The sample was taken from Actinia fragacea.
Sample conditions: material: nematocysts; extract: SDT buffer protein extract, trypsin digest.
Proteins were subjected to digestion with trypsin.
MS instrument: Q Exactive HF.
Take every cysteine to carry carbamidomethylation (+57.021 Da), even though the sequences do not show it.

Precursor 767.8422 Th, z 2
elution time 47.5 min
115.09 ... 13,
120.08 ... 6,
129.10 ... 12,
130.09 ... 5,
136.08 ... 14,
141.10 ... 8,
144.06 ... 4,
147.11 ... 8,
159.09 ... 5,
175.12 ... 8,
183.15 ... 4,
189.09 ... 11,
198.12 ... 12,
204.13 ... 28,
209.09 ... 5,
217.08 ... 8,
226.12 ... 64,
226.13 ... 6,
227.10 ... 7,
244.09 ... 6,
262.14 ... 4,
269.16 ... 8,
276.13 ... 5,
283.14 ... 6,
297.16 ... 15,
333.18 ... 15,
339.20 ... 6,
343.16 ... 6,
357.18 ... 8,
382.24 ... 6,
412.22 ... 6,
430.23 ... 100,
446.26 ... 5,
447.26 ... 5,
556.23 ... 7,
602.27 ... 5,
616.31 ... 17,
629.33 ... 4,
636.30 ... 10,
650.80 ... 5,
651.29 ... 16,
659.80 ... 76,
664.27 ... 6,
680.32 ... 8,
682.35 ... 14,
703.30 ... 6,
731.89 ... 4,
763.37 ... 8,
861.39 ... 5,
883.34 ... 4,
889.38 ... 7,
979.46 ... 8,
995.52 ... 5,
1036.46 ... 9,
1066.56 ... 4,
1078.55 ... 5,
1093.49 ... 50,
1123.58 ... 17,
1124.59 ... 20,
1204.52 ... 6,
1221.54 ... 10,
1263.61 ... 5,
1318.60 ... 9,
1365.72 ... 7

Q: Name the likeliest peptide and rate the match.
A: DTPQGGSEFWPEGK 99%

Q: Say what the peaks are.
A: [(147.11, "y1 +K"), (204.13, "y2 +G"), (333.18, "y3 +E"), (430.23, "y4 +P"), (616.31, "y5 +W"), (763.37, "y6 +F"), (979.46, "y8 +SE"), (1036.46, "y9 +G"), (1093.49, "y10 +G"), (1221.54, "y11 +Q"), (1318.60, "y12 +P"), (659.80, "y12^2"), (217.08, "b2 +DT"), (556.23, "b6"), (129.10, "y1-18"), (130.09, "y1-17"), (412.22, "y4-18"), (1204.52, "y11-17"), (602.27, "y11-18^2"), (650.80, "y12-18^2"), (651.29, "y12-17^2"), (189.09, "a2"), (198.12, "int(PQ-28)"), (209.09, "int(PE-18)"), (226.12, "int(PQ)"), (227.10, "int(PE)"), (283.14, "int(PQG)"), (120.08, "Imm-F"), (159.09, "Imm-W")]